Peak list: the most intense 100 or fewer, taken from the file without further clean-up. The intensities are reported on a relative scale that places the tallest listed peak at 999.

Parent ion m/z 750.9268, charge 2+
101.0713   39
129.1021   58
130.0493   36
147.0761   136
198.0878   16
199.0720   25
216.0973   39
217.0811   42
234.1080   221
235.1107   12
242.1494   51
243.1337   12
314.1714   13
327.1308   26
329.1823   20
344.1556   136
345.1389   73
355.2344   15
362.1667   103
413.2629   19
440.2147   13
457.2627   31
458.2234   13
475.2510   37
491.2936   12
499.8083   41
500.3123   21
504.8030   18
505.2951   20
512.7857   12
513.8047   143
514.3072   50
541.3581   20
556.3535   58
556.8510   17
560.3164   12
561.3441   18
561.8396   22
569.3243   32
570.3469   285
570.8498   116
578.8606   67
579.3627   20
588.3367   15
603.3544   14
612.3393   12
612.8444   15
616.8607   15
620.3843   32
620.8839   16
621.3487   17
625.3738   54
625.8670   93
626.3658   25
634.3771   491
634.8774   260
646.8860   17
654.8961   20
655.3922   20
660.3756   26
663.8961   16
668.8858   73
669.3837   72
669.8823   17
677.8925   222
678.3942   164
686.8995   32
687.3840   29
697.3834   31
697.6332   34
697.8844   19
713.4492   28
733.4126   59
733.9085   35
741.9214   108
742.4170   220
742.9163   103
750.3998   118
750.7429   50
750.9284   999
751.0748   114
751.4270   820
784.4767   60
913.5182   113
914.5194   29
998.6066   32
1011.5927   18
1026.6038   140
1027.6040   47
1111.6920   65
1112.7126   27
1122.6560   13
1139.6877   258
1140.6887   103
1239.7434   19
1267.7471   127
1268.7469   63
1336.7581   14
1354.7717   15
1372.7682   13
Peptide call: KQRKTAAELLQSQ
ID confidence: 99%
Modifications: none
Formula: C63H113N21O21
Precursor error: -2.0 ppm
Share of listed intensity explained: 84%
Backbone bonds with an ion: 8 of 12
Taxon: Homo sapiens
Neutral mass: 1499.839 Da
Termini: one end was not made by the enzyme
Assignments:
- 101.0713: imm Q
- 130.0493: y1-NH3
- 147.0761: y1
- 216.0973: y2-H2O
- 217.0811: y2-NH3
- 234.1080: y2
- 235.1107: y2 M+1
- 242.1494: int(LQ)
- 243.1337: int(EL)
- 314.1714: int(AEL)
- 329.1823: int(LQS)
- 344.1556: y3-H2O
- 345.1389: y3-NH3
- 355.2344: int(LLQ)
- 362.1667: y3
- 413.2629: b3
- 457.2627: b8++
- 458.2234: y4-NH3
- 475.2510: y4
- 504.8030: b9-H2O++
- 505.2951: b9-NH3++
- 513.8047: b9++
- 514.3072: int(QRKT)
- 541.3581: b4
- 561.3441: b10-H2O++
- 561.8396: b10-NH3++
- 570.3469: b10++
- 570.8498: b10++ M+1
- 588.3367: y5
- 625.3738: b5-NH3
- 625.8670: b11-NH3++
- 626.3658: b11-NH3++ M+1
- 634.3771: b11++
- 634.8774: b11++ M+1
- 668.8858: b12-H2O++
- 669.3837: b12-H2O++ M+1
- 669.8823: b12-H2O++ M+2
- 677.8925: b12++
- 678.3942: b12++ M+1
- 741.9214: precursor-H2O++
- 742.4170: precursor-NH3++
- 742.9163: precursor-NH3++ M+1
- 750.9284: precursor++
- 751.4270: precursor++ M+1
- 784.4767: b7
- 913.5182: b8
- 914.5194: b8 M+1
- 998.6066: a9
- 1026.6038: b9
- 1027.6040: b9 M+1
- 1111.6920: a10
- 1122.6560: b10-NH3
- 1139.6877: b10
- 1140.6887: b10 M+1
- 1239.7434: a11
- 1267.7471: b11
- 1268.7469: b11 M+1
- 1336.7581: b12-H2O
- 1354.7717: b12

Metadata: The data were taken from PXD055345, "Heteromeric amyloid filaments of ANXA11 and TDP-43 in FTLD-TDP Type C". The sample originates from Homo sapiens. Experimental condition: material: prefrontal cortex, sarkosyl-insoluble filament extract; clinical group: FTLD-TDP type C; extract: sarkosyl-insoluble, chymotrypsin digest; fraction: 3. The digest was prepared with chymotrypsin. The measurements used Q Exactive Plus as the mass spectrometer and HCD for fragmentation.